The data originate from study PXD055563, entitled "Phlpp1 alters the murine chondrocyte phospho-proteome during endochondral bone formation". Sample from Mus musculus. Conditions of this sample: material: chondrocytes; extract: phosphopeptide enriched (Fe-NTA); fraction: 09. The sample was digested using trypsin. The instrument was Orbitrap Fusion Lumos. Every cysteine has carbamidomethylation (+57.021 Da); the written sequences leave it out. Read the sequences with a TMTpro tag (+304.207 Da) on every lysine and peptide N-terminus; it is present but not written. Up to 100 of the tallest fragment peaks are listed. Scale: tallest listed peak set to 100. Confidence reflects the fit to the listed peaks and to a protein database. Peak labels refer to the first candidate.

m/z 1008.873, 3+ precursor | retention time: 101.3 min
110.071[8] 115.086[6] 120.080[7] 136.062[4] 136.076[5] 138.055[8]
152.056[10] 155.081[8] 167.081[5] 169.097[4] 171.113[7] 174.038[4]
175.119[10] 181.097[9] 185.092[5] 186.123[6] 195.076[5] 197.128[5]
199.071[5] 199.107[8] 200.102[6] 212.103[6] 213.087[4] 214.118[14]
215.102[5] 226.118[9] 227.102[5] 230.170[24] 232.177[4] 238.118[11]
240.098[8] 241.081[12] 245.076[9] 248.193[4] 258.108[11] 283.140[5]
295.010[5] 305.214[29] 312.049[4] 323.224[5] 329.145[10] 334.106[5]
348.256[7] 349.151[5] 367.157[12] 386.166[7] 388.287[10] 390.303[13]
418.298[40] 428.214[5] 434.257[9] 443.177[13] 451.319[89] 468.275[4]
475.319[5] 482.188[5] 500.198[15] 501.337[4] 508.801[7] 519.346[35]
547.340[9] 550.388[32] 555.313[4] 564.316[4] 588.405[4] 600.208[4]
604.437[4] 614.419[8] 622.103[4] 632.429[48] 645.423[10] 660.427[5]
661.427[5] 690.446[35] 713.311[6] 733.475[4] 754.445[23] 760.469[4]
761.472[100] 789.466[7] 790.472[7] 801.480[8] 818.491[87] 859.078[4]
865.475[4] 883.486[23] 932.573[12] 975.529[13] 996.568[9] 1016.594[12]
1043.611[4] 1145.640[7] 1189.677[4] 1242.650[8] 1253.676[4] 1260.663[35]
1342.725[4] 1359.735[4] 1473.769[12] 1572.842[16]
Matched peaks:
m/z 451.319: y1 +K
m/z 550.388: y2 +V
m/z 754.445: y4 +GM(+15.99)
m/z 883.486: y5 +E
m/z 996.568: y6 +I
m/z 1253.676: y8 +EQ
m/z 418.298: b1 +I
m/z 519.346: b2 +T
m/z 632.429: b3 +L
m/z 761.472: b4 +E
m/z 818.491: b5 +G
m/z 1016.594: b7 +PT
m/z 1145.640: b8 +E
m/z 1260.663: b9 +D
m/z 1359.735: b10 +V
m/z 1473.769: b11 +N
m/z 1572.842: b12 +V
m/z 690.446: y4-CH4SO
m/z 865.475: y5-H2O
m/z 932.573: y6-CH4SO
m/z 1189.677: y8-CH4SO
m/z 501.337: b2-H2O
m/z 614.419: b3-H2O
m/z 1242.650: b9-H2O
m/z 390.303: a1
m/z 604.437: a3
m/z 733.475: a4
m/z 155.081: internal GP
m/z 171.113: internal VA
m/z 181.097: internal PT-H2O
m/z 186.123: internal VN-CO
m/z 199.107: internal PT
m/z 200.102: internal AQ
m/z 214.118: internal VN
m/z 215.102: internal DV
m/z 240.098: internal QE-H2O
m/z 245.076: internal ED
m/z 258.108: internal QE
m/z 329.145: internal DVN
m/z 334.106: internal EGM(+15.99)
m/z 386.166: internal QEQ
m/z 428.214: internal DVNV
m/z 443.177: internal PTED
m/z 305.214: tag ion
Top candidate: ITLEGPTEDVNVAQEQIEGM(+15.99)VK 99%
Theoretical neutral mass: 3023.5982 Da
Explained intensity: 69%
Bonds covered: 17 of 21
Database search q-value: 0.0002
Species: Mus musculus
Order not shown by the fragments: P6-T7, A13-Q14, E15-Q16, G19-M20